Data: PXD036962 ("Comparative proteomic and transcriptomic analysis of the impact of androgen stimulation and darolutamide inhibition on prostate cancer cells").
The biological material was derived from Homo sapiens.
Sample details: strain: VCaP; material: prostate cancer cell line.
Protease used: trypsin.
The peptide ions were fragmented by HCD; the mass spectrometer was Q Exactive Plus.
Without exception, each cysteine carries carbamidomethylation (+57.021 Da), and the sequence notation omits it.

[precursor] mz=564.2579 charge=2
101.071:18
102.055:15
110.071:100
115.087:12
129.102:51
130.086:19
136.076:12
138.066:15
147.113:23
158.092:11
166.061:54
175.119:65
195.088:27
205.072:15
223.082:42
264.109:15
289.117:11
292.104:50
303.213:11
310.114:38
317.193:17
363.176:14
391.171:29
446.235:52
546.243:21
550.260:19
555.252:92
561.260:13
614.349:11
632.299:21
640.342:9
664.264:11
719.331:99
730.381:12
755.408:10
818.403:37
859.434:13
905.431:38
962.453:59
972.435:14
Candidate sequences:
  [Formyl]-HGSVSADEAAR: probable
Modifications: formylation on the N-terminus; Formula: C44H70N16O19; Calculated monoisotopic mass: 1126.5003 Da; Bond coverage: 9 of 10; Source protein: Ceroid-lipofuscinosis neuronal protein 6 (CLN6, Q9NWW5); Observed mass: 1126.501 Da
Peak identities: 110.071: imm(H), 719.331: y7, 555.252: prec-H2O++, 175.119: y1, 962.453: y10, 166.061: b1, 446.235: y4, 292.104: b3-H2O, 223.082: b2, 905.431: y9, 310.114: b3, 818.403: y8, 391.171: b4-H2O, 195.088: a2, 632.299: y6, 317.193: y3, 102.055: imm(E), 138.066: a1, 205.072: b2-H2O, 561.260: y5, 158.092: y1-NH3, 664.264: b7-H2O